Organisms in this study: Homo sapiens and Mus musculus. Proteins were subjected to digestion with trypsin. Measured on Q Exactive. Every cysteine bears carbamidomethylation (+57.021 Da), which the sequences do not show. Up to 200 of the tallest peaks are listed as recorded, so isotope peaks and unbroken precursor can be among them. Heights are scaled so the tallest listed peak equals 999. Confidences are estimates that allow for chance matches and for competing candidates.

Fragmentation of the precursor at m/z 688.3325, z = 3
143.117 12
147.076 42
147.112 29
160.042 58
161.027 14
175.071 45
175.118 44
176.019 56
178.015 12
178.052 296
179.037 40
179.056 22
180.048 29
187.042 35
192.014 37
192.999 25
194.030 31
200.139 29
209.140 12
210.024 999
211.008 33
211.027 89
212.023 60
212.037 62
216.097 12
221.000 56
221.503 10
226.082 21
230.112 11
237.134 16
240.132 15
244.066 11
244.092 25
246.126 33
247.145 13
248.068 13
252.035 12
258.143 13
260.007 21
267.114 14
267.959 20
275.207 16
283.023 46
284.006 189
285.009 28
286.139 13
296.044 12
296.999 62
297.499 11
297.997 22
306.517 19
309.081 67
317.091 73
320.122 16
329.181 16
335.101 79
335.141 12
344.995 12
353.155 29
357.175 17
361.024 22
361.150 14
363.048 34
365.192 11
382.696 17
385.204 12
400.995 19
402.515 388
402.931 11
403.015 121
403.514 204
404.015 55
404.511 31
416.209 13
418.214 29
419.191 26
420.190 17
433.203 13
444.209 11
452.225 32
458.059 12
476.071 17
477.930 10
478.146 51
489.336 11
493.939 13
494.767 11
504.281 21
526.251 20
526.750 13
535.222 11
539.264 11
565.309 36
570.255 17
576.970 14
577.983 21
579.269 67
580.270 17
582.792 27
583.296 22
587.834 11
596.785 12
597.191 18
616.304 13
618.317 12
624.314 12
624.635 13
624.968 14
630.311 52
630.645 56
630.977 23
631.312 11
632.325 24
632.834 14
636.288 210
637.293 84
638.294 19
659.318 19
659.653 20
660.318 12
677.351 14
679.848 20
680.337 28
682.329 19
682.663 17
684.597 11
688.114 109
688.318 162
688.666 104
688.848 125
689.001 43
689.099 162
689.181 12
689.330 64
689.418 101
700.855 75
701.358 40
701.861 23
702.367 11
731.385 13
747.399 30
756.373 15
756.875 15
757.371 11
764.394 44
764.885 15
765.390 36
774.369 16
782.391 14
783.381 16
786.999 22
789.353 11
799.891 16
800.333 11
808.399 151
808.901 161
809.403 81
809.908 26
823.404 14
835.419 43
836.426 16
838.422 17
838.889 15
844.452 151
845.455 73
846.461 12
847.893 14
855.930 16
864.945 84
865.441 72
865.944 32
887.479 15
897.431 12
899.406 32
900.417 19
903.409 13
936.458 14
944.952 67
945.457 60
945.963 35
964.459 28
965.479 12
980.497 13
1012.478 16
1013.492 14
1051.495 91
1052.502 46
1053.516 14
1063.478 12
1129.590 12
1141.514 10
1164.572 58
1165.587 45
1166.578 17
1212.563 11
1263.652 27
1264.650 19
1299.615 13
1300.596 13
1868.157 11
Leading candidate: SSCISQHVISEAKGPCFR
Chance of being right: 0.99
Modifications: only the fixed ones
Theoretical neutral mass: 2061.9724 Da
Precursor error: +1.6 ppm
Backbone bonds with an ion: 15 of 17
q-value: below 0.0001
Precursor neutral mass: 2061.976 Da
Residues the ladder does not order: P15-F17
Annotation:
* 147.08 = a2
* 175.07 = b2
* 175.12 = y1
* 317.09 = b3-H2O
* 329.18 = internal ISQ
* 335.10 = b3
* 353.16 = internal SQH
* 361.15 = internal SCI
* 365.19 = internal QHV
* 382.70 = y6++
* 418.21 = y7++
* 452.23 = internal SQHV
* 526.25 = y9++
* 526.75 = y9++ M+1
* 535.22 = b5
* 579.27 = y4
* 580.27 = y4 M+1
* 582.79 = y10++
* 583.30 = y10++ M+1
* 630.31 = y16+++
* 630.65 = y16+++ M+1
* 630.98 = y16+++ M+2
* 631.31 = y16+++ M+3
* 632.33 = y11++
* 636.29 = y5
* 637.29 = y5 M+1
* 638.29 = y5 M+2
* 659.32 = y17+++
* 659.65 = y17+++ M+1
* 682.33 = parent-H2O+++
* 682.66 = parent-H2O+++ M+1
* 700.86 = y12++
* 701.36 = y12++ M+1
* 701.86 = y12++ M+2
* 702.37 = y12++ M+3
* 756.37 = y13-NH3++
* 756.88 = y13-NH3++ M+1
* 757.37 = y13-NH3++ M+2
* 764.89 = y13++
* 799.89 = y14-NH3++
* 800.33 = b7
* 808.40 = y14++
* 808.90 = y14++ M+1
* 809.40 = y14++ M+2
* 809.91 = y14++ M+3
* 835.42 = y7
* 836.43 = y7 M+1
* 855.93 = y15-H2O++
* 864.95 = y15++
* 865.44 = y15++ M+1
* 865.94 = y15++ M+2
* 899.41 = b8
* 900.42 = b8 M+1
* 964.46 = y8
* 1012.48 = b9
* 1051.50 = y9
* 1052.50 = y9 M+1
* 1164.57 = y10
* 1263.65 = y11
* 1264.65 = y11 M+1